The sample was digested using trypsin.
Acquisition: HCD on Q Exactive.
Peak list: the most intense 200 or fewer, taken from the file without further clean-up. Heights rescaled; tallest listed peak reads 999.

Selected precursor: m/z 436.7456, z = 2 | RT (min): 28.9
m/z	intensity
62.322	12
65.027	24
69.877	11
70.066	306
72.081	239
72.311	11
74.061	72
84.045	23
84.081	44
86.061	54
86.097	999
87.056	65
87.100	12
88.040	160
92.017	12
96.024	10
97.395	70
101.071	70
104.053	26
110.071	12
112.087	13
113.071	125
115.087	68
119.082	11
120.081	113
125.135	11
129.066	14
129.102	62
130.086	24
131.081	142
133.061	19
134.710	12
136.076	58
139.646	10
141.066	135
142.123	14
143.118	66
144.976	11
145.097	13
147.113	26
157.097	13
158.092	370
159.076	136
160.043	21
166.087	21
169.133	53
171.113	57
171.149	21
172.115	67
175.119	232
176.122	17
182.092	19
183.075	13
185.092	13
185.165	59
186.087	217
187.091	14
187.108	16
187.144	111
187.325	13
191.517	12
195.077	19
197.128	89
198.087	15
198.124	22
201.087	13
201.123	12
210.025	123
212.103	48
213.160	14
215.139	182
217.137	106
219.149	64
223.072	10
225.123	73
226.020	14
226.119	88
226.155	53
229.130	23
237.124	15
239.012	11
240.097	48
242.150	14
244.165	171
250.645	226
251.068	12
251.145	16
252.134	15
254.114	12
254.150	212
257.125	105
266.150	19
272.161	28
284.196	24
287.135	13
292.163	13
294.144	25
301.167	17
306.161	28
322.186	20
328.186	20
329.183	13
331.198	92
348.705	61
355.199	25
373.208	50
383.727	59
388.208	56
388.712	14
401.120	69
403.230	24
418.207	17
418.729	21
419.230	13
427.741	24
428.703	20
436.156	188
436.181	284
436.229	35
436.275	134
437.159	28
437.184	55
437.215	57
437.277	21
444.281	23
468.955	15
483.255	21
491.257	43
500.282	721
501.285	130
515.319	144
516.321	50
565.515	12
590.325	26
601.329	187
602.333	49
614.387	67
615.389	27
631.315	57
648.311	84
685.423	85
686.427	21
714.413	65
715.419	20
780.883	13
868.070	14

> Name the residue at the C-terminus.
Arginine, symbol R.

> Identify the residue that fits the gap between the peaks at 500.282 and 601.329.
The difference is 101.047, which corresponds to threonine (T), residue mass 101.048.

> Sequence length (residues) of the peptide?
It has 8 residues.

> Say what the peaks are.
ion	m/z
immonium P	70.066
immonium T	74.061
immonium L/I	86.097
immonium L/I 13C	87.100
immonium D	88.040
immonium R-NH3	112.087
a2	131.081
b2-H2O	141.066
y1-NH3	158.092
b2	159.076
y1	175.119
y1 13C	176.122
internal LT-CO	187.144
internal LT-H2O	197.128
internal LT	215.139
a3	244.165
y4++	250.645
y4++ 13C	251.145
b3-H2O	254.150
b3	272.161
y5-H2O++	292.163
y5++	301.167
y6-H2O++	348.705
b4-H2O	355.199
b4	373.208
y3	403.230
precursor-H2O++	427.741
y4-NH3	483.255
y4	500.282
y4 13C	501.285
y5	601.329
y5 13C	602.333
y6	714.413
y6 13C	715.419

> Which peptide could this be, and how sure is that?
SALTPDLR (95%)

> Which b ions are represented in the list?
b2, b3 and b4.

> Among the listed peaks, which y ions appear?
y1, y3, y4, y5 and y6.